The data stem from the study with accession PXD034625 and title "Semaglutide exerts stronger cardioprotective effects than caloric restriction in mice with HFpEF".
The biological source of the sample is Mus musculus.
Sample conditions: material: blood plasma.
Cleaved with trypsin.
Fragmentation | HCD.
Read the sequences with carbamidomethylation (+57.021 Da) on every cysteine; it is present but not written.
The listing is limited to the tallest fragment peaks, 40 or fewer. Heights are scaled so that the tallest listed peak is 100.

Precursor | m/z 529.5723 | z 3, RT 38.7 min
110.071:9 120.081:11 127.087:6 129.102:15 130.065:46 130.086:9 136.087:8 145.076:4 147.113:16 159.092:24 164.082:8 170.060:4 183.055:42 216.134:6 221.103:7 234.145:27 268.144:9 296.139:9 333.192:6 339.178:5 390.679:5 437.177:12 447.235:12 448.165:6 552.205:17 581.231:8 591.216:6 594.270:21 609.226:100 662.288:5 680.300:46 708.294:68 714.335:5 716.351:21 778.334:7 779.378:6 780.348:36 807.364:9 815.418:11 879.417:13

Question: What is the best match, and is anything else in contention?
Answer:
  (+26)-HGTDDGVVWM(ox)NWK (probable, 85%)

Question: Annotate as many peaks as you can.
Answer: b6 (609.226), b7 (708.294), a7 (680.300), y5 (780.348), immonium W (159.092), y5-64 (716.351), y4 (594.270), b5 (552.205), y1 (147.113), y1-18 (129.102), y6 (879.417), b4 (437.177), y3 (447.235), y6-64 (815.418), immonium H (110.071), y1-17 (130.086), b8 (807.364), a1 (136.087), a6 (581.231), b1 (164.082), b2 (221.103), b6-18 (591.216), int(WM(ox)N) (448.165), y2 (333.192), y5^2 (390.679)

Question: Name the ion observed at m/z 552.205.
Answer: m/z 552.205 is assigned as b5, that is, the first 5 residues (HGTDD), charge 1+.

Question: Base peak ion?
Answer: The peak at m/z 609.226 is the ion b6, which here means the first 6 residues (HGTDDG), charge 1+.

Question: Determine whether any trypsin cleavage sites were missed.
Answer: None.

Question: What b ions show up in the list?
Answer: b1, b2, b4, b5, b6, b7 and b8.